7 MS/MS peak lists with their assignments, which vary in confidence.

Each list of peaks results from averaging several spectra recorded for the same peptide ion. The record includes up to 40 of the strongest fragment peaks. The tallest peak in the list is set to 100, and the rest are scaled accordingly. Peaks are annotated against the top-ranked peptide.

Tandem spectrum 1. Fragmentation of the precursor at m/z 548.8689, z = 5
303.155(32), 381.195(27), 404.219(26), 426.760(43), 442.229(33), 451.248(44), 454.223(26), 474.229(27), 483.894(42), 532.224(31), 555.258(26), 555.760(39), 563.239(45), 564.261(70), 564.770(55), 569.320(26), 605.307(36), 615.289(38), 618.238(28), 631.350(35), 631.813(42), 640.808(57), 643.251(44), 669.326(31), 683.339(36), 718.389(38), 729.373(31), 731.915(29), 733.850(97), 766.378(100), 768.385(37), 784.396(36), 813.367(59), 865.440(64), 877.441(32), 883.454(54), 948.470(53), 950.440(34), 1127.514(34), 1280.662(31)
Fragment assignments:
605.307,y5
303.155,y5^2
718.389,y6 +I
474.229,y8^2 +NN[Deamidated]
555.760,y9^2 +Y
640.808,y11^2 +GL
733.850,y12^2 +W
683.339,b6
784.396,b7 +T
883.454,b8 +V
442.229,b8^2
1127.514,b10 +ED
564.261,b10^2
631.813,y11-H2O^2
766.378,b7-H2O
865.440,b8-H2O
555.258,b10-H2O^2
564.770,b10^2 isotope
Top hit: PIHTFSTVEDFWGLYNN[Deamidated]IHHPSK (0.70); or PIHTFSTVEDFWGLYN[Deamidated]NIHHPSK (0.25)
Positional isomers that this scan does not fully resolve.

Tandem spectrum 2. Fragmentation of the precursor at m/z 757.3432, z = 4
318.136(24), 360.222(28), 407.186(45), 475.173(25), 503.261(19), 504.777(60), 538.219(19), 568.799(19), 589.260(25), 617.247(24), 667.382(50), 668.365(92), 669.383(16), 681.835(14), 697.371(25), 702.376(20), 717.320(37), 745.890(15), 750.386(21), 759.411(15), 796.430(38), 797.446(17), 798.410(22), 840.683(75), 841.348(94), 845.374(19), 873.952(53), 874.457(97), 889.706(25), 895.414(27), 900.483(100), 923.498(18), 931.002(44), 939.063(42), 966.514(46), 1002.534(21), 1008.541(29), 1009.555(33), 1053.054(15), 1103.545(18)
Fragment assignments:
697.371,y6
798.410,y7 +T
1008.541,y9 +PL
504.777,y9^2
568.799,y11^2 +GA
895.414,y18^2
840.683,y26^3
360.222,b3 +LVF
750.386,b7
889.706,b27^3
1009.555,y9 isotope
Top hit: LVFFGADGGEEDHGDGDGDGAPLTSHLQGR (0.90)

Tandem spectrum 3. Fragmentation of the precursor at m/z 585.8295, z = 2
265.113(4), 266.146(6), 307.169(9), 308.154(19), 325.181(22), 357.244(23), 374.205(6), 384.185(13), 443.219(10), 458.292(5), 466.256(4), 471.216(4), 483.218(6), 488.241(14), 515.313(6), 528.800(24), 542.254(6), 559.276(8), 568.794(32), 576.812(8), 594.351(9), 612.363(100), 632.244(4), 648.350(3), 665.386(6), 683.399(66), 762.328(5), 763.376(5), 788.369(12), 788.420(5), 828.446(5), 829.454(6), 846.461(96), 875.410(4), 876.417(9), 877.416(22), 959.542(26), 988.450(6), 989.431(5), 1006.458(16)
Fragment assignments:
357.244,y3 +PIK
458.292,y4 +T
515.313,y5 +G
612.363,y6 +P
683.399,y7 +A
846.461,y8 +Y
959.542,y9 +L
528.800,y10^2 +P
325.181,b3 +NPL
488.241,b4 +Y
559.276,b5 +A
594.351,y6-H2O
665.386,y7-H2O
828.446,y8-H2O
307.169,b3-H2O
308.154,b3-NH3
471.216,b4-NH3
542.254,b5-NH3
576.812,parent-H2O^2
374.205,internal PLY
466.256,internal PGTPI
Top hit: NPLYAPGTPIK (0.99)

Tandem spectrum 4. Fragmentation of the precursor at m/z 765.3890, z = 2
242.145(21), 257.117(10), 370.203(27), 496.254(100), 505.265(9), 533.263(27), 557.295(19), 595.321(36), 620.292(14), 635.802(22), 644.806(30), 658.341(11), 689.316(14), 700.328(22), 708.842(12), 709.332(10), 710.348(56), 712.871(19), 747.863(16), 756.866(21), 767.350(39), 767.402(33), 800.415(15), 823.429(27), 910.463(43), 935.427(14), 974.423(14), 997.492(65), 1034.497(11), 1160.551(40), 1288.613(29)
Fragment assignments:
496.254,y4
595.321,y5 +V
710.348,y6 +D
823.429,y7 +I
910.463,y8 +S
997.492,y9 +S
1160.551,y10 +Y
1288.613,y11 +Q
644.806,y11^2
708.842,y12^2 +Q
242.145,b2 +LQ
370.203,b3 +Q
533.263,b4 +Y
620.292,b5 +S
935.427,b8 +SID
1034.497,b9 +V
635.802,y11-H2O^2
700.328,y12-NH3^2
689.316,b6-H2O
505.265,a4
756.866,parent-NH3^2
257.117,internal QQ
709.332,y12^2 isotope
Top hit: LQQYSSIDVPSHR (0.99)

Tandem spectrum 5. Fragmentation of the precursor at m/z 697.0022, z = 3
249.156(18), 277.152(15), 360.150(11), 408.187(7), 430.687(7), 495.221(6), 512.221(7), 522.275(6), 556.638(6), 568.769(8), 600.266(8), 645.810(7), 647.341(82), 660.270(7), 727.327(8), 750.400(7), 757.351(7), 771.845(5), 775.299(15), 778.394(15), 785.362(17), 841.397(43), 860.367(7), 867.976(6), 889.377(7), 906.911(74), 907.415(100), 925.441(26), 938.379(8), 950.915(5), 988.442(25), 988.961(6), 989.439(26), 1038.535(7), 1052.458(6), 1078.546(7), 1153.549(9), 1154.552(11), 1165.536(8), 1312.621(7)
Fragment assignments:
647.341,y5
778.394,y6 +M
925.441,y7 +F
1038.535,y8 +I
1153.549,y9 +D
645.810,y10^2 +H
727.327,y11^2 +Y
841.397,y13^2 +LD
906.911,y14^2 +M
988.442,y15^2 +Y
277.152,b2 +LY
408.187,b3 +M
907.415,y7-H2O
568.769,y9-NH3^2
249.156,a2
360.150,internal MLD
1154.552,y9 isotope
Top hit: LYMLDYHDIFMPFLDR (0.99)

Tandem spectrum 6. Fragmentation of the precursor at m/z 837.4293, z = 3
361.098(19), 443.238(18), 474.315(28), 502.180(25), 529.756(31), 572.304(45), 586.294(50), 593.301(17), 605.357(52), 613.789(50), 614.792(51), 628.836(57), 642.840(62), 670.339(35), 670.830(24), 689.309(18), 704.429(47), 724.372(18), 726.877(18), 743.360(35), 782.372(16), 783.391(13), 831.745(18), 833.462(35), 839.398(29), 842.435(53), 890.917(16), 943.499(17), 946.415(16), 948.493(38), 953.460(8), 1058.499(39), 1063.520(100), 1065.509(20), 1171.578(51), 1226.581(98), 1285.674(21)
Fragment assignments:
474.315,y4
605.357,y5 +M
704.429,y6 +V
833.462,y7 +E
948.493,y8 +D
1063.520,y9 +D
1226.581,y10 +Y
613.789,y10^2
670.339,y11^2 +L
726.877,y12^2 +L
743.360,b6
842.435,b7 +V
943.499,b8 +T
1058.499,b9 +D
529.756,b9^2
1171.578,b10 +L
586.294,b10^2
642.840,b11^2 +L
724.372,b12^2 +Y
839.398,b14^2 +DD
953.460,b16^2 +EV
831.745,parent-NH3^3
443.238,internal TDLL
502.180,internal EEGW
670.830,y11^2 isotope
Top hit: LKEEGWVTDLLYDDEVMTLLK (0.99)

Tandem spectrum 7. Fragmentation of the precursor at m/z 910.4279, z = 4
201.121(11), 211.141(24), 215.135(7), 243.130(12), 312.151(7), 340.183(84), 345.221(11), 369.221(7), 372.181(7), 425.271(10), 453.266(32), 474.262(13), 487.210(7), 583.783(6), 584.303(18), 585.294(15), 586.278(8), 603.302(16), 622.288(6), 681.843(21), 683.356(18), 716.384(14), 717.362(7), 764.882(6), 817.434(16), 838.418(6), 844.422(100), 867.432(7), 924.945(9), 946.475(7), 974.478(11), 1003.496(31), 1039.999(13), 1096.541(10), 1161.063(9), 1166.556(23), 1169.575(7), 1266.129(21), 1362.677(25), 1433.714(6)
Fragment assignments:
369.221,y3 +PPR
716.384,y6 +FAE
622.288,b5
Top hit: LNEHQPNGPATPVDMVVDYYKFDYEFAEPPR (0.60)

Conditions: The sample comes from Zea mays. For these spectra the fragmentation method was CID.